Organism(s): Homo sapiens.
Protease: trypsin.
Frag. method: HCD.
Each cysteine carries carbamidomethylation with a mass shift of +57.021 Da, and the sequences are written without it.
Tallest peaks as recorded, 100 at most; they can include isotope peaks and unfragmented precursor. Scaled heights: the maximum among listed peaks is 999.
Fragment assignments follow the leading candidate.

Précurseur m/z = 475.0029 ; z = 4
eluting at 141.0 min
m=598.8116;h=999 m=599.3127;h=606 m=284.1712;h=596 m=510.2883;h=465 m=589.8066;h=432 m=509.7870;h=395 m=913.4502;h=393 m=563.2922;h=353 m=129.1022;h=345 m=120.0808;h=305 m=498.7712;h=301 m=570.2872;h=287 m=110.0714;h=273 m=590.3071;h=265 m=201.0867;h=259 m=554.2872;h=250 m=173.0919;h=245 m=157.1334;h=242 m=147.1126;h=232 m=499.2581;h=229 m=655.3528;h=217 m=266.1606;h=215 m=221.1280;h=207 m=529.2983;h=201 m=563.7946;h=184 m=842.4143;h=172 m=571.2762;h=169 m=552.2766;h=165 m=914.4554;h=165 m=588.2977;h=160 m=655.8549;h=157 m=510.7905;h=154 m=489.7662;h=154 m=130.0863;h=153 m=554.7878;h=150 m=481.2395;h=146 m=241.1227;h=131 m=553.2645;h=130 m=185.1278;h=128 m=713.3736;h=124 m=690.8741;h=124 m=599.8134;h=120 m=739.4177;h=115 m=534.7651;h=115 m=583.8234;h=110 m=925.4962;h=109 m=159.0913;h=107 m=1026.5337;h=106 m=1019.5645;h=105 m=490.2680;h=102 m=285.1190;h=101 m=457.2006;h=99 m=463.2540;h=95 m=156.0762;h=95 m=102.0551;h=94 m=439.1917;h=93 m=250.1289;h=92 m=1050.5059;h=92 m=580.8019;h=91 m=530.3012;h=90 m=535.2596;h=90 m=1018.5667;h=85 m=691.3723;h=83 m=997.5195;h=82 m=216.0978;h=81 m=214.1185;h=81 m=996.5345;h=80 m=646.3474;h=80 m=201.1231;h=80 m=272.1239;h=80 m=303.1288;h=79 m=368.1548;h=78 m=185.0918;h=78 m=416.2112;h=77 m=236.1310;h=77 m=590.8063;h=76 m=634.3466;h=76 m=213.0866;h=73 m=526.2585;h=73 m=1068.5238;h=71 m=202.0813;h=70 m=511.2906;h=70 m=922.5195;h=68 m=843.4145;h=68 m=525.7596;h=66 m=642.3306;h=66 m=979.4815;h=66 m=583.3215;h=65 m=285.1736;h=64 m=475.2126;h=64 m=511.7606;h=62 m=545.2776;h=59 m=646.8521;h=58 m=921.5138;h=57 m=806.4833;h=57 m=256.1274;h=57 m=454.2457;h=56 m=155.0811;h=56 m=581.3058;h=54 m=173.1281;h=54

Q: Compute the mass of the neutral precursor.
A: 1895.982 Da = 4 × (m/z − 1.00728).

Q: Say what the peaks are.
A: 147.1126 y1 +K, 284.1712 y2 +H, 739.4177 y6, 925.4962 y7 +W, 463.2540 y7^2, 996.5345 y8 +A, 498.7712 y8^2, 563.2922 y9^2 +E, 598.8116 y10^2 +A, 655.3528 y11^2 +I, 690.8741 y12^2 +A, 201.1231 b2 +LS, 416.2112 b4 +NT, 588.2977 b6 +TA, 129.1022 y1-H2O, 130.0863 y1-NH3, 266.1606 y2-H2O, 454.2457 y7-H2O^2, 489.7662 y8-H2O^2, 554.2872 y9-H2O^2, 589.8066 y10-H2O^2, 646.3474 y11-H2O^2, 570.2872 b6-H2O, 571.2762 b6-NH3, 173.1281 a2, 155.0811 TA-H2O internal, 157.1334 AI-CO internal, 173.0919 TA internal, 185.1278 AI internal, 201.0867 AE internal, 202.0813 SN internal, 216.0978 NT internal, 272.1239 AEA internal, 285.1190 SNT-H2O internal, 303.1288 SNT internal, 102.0551 immonium E, 110.0714 immonium H, 159.0913 immonium W, 285.1736 y2 13C, 490.2680 y8-H2O^2 13C, 554.7878 y9-H2O^2 13C, 563.7946 y9^2 13C, 590.3071 y10-H2O^2 13C, 590.8063 y10-H2O^2 13C2, 599.3127 y10^2 13C, 599.8134 y10^2 13C2, 646.8521 y11-H2O^2 13C, 655.8549 y11^2 13C, 691.3723 y12^2 13C

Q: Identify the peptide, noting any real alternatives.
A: LSNTTAIAEAWARLDHK
ID confidence: 0.99
Competing matches: nothing close

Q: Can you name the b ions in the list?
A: b2, b4 and b6.

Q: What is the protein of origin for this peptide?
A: Tubulin alpha-1A chain (TUBA1A, Q71U36), residues 378 to 394 (other genes whose proteins hold it: 4).

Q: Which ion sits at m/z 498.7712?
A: The ion at m/z 498.7712 is y8^2, corresponding to the last 8 residues (AWARLDHK), charge 2+.

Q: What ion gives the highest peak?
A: You are looking at y10^2 at m/z 598.8116, which corresponds to the last 10 residues (AEAWARLDHK), charge 2+.